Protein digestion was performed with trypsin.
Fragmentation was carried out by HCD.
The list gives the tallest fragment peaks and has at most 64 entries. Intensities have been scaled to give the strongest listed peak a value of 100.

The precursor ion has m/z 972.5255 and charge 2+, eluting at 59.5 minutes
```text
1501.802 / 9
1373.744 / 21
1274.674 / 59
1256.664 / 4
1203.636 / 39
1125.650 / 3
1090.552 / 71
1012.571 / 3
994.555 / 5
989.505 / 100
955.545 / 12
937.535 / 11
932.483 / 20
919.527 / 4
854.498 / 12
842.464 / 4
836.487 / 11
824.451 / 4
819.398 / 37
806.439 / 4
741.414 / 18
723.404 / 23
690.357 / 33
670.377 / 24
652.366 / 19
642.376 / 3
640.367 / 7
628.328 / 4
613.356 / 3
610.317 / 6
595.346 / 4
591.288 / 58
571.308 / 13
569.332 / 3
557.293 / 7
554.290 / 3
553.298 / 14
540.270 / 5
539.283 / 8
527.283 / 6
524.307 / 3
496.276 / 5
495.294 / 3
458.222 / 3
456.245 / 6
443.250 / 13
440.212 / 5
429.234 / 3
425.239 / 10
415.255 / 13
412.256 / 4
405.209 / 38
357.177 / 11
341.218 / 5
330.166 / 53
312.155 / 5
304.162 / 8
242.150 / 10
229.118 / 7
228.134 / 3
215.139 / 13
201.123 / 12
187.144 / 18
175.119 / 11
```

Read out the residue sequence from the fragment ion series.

The precursor is at m/z 972.5255, its charge is 2+, and its neutral mass is 1943.036 Da.

y ions, from the C-terminus, starting at water plus a proton (19.018):
y1 175.119: +156.101 = R
y2 304.162: +129.043 = E
y3 405.209: +101.047 = T
y4 591.288: +186.079 = W
y5 690.357: +99.069 = V
y6 819.398: +129.041 = E
y7 932.483: +113.085 = L/I
y8 989.505: +57.022 = G
y9 1090.552: +101.047 = T
y10 1203.636: +113.084 = L/I
y11 1274.674: +71.038 = A
y12 1373.744: +99.070 = V
y13 1501.802: +128.058 = Q
How far from the last y ion to MH+? 442.24 = an unread stretch

b ladder, starting at 1.007 for a proton, read from the N-terminus:
b2 215.139: +214.132 = possibly L/I + T (order not shown)
b3 330.166: +115.027 = D
b4 443.250: +113.084 = L/I
b5 571.308: +128.058 = Q
b6 670.377: +99.069 = V
b7 741.414: +71.037 = A
b8 854.498: +113.084 = L/I
b9 955.545: +101.047 = T
b10 1012.571: +57.026 = G
b11 1125.650: +113.079 = L/I

Reading, N- to C-terminus: <gap 214.132>DLQVALTGLEVWTER (unresolved stretches are given as masses). Any L could be I.

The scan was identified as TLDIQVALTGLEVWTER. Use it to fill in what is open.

214.132 = TL (calculated 214.132)
Peptide mass: 1943.036 Da (calculated).

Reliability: firm
Assignments:
175.119	y1
304.162	y2
405.209	y3
591.288	y4
690.357	y5
819.398	y6
932.483	y7
989.505	y8
1090.552	y9
1203.636	y10
1274.674	y11
1373.744	y12
1501.802	y13
215.139	b2
330.166	b3
443.250	b4
571.308	b5
670.377	b6
741.414	b7
854.498	b8
955.545	b9
1012.571	b10
1125.650	b11
1256.664	y11-H2O
312.155	b3-H2O
425.239	b4-H2O
553.298	b5-H2O
652.366	b6-H2O
723.404	b7-H2O
836.487	b8-H2O
937.535	b9-H2O
994.555	b10-H2O
187.144	a2
415.255	a4
201.123	internal LD-CO
228.134	internal QV
229.118	internal LD
242.150	internal IQ
341.218	internal IQV
357.177	internal DIQ
412.256	internal IQVA
456.245	internal DIQV